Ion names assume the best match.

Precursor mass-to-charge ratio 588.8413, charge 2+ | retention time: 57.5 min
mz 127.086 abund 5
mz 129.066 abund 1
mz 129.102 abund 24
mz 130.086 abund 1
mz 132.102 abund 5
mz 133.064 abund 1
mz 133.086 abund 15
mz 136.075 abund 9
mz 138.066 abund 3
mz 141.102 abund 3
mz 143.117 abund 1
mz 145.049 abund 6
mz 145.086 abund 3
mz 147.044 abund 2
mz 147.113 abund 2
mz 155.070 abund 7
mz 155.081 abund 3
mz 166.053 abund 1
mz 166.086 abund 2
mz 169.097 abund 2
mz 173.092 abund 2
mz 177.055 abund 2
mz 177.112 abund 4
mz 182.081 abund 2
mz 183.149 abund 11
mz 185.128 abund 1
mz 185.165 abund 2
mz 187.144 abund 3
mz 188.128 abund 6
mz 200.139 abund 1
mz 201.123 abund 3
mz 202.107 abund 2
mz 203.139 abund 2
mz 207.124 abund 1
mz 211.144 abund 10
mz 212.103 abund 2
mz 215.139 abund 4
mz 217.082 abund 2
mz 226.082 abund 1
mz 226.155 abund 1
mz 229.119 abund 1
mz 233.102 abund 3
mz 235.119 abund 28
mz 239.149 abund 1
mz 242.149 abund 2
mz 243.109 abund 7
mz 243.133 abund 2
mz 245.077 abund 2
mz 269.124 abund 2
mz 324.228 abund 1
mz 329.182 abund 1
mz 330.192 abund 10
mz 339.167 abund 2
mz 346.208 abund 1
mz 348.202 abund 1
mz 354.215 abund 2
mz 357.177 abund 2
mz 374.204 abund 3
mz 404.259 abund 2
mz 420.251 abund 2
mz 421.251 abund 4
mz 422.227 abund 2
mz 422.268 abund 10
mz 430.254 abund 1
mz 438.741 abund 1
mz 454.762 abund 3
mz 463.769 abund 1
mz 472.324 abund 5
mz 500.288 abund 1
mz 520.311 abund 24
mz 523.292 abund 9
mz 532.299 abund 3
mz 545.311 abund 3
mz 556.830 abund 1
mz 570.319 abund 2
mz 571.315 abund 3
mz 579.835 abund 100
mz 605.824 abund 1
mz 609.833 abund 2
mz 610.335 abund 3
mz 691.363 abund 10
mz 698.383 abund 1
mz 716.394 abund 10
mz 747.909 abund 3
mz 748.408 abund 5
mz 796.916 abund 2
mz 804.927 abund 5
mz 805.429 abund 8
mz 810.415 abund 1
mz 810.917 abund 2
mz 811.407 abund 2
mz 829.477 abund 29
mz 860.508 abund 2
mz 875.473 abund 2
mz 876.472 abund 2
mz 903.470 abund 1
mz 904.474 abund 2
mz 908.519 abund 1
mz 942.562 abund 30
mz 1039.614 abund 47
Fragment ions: 132.102 y1, 183.149 int(PL-CO), 185.128 y2-H2O, 203.139 y2, 207.124 a2, 211.144 int(PL), 215.139 int(LE-CO), 217.082 int(ED-CO), 235.119 b2, 243.133 int(LE), 245.077 int(ED), 324.228 int(PLL), 330.192 b3-H2O, 348.202 b3, 422.227 b7-H2O++, 472.324 y4, 520.311 y9++, 523.292 b9++, 570.319 y5-NH3, 579.835 parent-H2O++, 698.383 y6-H2O, 716.394 y6, 829.477 y7, 942.562 y8, 1039.614 y9
Top candidate: HPLLEDRLAL
Match confidence: firm
Next best: none in contention
Modifications: none; Molecular formula: C53H89N15O15; Monoisotopic mass: 1175.6663 Da; Intensity explained: 59%; Protein: Chromodomain-helicase-DNA-binding protein 8 (CHD8, Q9HCK8); Residues: 1903-1912; Organism: Homo sapiens; Observed mass: 1175.668 Da; Order taken from the database: E5-D6, R7-L8

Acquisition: In terms of species, the sample is from Homo sapiens. Sample conditions: strain: LP-1; material: cell line MHC class I immunopeptides; extract: 35% acetonitrile C18 elution. Enzyme: none (no digestion step). Acquired on Q Exactive with HCD.